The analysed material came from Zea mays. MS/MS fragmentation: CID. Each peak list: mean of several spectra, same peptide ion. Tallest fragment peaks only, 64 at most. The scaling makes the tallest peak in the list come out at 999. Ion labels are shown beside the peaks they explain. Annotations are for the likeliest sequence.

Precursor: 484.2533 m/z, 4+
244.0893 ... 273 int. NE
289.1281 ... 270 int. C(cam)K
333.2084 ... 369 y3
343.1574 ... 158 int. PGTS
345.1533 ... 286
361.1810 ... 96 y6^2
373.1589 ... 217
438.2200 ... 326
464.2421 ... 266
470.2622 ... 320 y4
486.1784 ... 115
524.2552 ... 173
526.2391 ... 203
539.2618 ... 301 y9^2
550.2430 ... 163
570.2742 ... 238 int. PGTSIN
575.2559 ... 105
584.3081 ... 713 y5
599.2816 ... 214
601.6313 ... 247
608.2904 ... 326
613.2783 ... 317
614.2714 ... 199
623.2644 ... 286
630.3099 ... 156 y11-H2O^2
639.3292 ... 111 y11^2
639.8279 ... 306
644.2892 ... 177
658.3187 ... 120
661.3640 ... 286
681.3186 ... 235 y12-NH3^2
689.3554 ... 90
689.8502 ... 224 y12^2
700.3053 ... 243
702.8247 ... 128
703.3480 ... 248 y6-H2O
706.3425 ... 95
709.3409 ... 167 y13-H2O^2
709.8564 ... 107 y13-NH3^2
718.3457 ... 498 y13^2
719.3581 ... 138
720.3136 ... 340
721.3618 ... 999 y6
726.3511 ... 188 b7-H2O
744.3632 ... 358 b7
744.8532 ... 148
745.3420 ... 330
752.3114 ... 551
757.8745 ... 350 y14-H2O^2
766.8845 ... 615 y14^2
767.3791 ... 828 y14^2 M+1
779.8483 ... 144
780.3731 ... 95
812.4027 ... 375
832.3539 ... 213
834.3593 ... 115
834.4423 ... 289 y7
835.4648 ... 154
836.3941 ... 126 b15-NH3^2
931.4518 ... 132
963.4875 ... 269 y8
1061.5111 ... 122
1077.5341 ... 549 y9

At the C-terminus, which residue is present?
Lysine (K)

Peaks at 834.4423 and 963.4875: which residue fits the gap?
The peaks are 129.0452 apart, matching glutamate (E) with residue mass 129.0426.

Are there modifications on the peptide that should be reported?
Yes. The peptide carries the following: carbamidomethylation on C2.

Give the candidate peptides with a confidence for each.
LC(cam)KPGTSINEIHNHSVK
Reliability: secure, 99%

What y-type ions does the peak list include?
y3, y4, y5, y6, y7, y8, y9, y11, y12, y13 and y14.

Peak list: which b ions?
b7.

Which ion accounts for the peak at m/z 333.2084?
At m/z 333.2084: y3, corresponding to the last 3 residues (SVK), charge 1+.